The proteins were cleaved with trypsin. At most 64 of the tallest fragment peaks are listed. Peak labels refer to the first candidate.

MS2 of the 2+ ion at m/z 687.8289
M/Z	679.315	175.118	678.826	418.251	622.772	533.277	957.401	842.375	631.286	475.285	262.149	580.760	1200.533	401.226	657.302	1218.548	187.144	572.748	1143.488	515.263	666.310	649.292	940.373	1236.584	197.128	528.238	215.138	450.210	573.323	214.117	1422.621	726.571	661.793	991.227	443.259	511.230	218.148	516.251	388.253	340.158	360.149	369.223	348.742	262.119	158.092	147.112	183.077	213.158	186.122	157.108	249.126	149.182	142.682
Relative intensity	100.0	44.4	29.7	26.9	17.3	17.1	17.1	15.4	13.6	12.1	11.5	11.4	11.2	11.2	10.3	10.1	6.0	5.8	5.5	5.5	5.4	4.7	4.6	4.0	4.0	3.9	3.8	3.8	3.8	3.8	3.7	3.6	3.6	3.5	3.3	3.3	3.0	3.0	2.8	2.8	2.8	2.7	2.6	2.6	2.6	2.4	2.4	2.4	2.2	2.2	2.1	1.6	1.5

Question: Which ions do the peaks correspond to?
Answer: 679.315 = prec-NH3^2+ | 175.118 = y1 | 678.826 = prec-H2O^2+ | 418.251 = y3 | 622.772 = y10-NH3^2+ | 533.277 = y4 | 957.401 = b8 | 842.375 = b7 | 631.286 = y10^2+ | 580.760 = y9^2+ | 1200.533 = b10 | 401.226 = y3-NH3 | 187.144 = a2 | 1143.488 = y9-NH3 | 515.263 = y4-H2O | 940.373 = b8-NH3 | 197.128 = b2-H2O | 215.138 = b2 | 450.210 = y7^2+ | 516.251 = y4-NH3 | 262.119 = FN internal | 158.092 = y1-NH3 | 157.108 = y1-H2O

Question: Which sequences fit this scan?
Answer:
1) ITFNNHDDSRR - 98%

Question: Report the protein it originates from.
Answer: Eukaryotic translation initiation factor isoform 4E (EIF(ISO)4E, O04663), residues 183 to 193.